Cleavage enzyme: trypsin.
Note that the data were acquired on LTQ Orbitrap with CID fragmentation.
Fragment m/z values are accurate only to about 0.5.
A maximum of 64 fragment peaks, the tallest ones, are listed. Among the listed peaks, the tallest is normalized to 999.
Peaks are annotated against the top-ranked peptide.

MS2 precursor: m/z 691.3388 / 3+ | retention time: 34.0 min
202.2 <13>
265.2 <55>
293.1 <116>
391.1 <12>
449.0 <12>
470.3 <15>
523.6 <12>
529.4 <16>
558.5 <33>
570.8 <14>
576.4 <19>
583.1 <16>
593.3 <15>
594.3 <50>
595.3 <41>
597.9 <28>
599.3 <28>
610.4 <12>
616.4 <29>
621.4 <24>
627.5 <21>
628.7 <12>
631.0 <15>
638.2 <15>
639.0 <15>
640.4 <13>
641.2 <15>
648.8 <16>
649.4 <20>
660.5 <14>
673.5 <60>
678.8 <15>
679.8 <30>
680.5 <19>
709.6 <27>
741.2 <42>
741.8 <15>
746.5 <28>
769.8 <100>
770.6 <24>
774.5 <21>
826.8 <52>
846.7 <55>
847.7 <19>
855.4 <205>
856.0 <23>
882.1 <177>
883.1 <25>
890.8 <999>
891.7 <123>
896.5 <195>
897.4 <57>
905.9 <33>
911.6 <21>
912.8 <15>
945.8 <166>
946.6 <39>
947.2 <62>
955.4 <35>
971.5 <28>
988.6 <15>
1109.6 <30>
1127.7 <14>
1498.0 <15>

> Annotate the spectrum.
558.5  y5
673.5  y6
774.5  y7
911.6  y8
627.5  y12^2
741.2  y14^2
769.8  y15^2
826.8  y16^2
855.4  y17^2
890.8  y18^2
594.3  y18^3
293.1  b2
265.2  a2
912.8  y8 iso1

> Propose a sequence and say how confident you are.
1. YEAGNGINISAAHTDSPNLK (prob. 99%)

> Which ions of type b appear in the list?
b2.